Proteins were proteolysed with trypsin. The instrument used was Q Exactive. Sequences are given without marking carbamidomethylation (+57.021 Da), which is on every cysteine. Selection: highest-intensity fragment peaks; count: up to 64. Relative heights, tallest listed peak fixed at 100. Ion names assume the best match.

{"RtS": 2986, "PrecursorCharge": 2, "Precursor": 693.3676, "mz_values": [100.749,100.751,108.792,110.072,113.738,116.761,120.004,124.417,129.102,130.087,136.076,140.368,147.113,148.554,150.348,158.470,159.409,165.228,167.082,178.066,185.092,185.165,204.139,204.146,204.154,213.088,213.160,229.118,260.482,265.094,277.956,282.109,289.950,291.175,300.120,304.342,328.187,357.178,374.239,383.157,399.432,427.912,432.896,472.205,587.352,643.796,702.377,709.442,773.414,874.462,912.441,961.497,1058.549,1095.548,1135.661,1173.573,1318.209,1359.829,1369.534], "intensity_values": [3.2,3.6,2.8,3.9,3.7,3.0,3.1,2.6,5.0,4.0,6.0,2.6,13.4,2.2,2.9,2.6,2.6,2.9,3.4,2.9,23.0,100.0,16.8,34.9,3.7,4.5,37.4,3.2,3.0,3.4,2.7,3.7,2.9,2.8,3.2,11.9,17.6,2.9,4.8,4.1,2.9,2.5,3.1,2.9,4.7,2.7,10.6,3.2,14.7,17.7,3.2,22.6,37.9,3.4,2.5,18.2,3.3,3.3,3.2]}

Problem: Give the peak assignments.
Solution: a2 185.165, y10 1058.549, b2 213.160, internal PS 185.092, y9 961.497, y11 1173.573, y8 874.462, b3 328.187, y7 773.414, y1 147.113, y6 702.377, y1-18 129.102, y3 374.239, y5 587.352, internal DP 213.088, y1-17 130.087, internal DPS-18 282.109, internal PS-18 167.082, internal DPS 300.120, internal ID 229.118, internal PSTAD 472.205, internal PSTA 357.178

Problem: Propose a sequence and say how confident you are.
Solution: VIDPSTADNVNLK
P(correct): 0.99
Competing matches: none

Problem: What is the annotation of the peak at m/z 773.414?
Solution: m/z 773.414: y7, the last 7 residues (ADNVNLK), charge 1+.